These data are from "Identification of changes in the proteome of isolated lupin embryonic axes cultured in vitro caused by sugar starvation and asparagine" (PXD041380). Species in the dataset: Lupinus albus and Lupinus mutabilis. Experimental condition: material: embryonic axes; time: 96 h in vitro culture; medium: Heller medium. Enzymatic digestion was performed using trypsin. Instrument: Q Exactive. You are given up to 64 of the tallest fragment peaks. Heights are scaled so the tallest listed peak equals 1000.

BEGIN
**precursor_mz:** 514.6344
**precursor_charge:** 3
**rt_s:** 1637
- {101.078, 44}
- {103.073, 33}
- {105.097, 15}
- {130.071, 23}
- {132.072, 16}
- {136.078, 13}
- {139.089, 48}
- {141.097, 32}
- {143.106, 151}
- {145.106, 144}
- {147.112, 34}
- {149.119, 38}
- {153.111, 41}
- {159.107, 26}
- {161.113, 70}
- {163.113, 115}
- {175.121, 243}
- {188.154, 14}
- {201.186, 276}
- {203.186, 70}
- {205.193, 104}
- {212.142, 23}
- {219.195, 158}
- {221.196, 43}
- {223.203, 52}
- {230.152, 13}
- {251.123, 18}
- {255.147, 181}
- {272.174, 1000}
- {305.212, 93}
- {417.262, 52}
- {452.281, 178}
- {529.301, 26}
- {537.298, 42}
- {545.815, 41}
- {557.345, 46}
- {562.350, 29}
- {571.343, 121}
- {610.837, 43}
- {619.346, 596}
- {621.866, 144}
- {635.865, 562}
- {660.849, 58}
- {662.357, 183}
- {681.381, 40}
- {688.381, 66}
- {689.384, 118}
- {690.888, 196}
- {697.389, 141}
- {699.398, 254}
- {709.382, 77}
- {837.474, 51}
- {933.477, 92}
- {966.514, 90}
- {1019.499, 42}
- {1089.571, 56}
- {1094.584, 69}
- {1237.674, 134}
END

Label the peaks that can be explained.
175.12 → y1
272.17 → y2
417.26 → y4++
545.82 → y6++
452.28 → b1
709.38 → b3
571.34 → b4++
635.87 → b5++
255.15 → y2-NH3
537.30 → y6-NH3++
562.35 → b4-H2O++
681.38 → a3
305.21 → cleaved tag

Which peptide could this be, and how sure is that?
[iTRAQ8plex]-FQEK[iTRAQ8plex]EPR
ID confidence: 95%

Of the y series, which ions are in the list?
y1, y2, y4 and y6.

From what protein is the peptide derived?
aminocyclopropanecarboxylate oxidase (Lalb_Chr15g0087841, A0A6A5PFK6, Lupinus albus), residues 292 to 298; it is shared, with other genes numbering 3.

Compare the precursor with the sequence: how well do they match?
-0.6 ppm, based on a calculated m/z of 514.6347.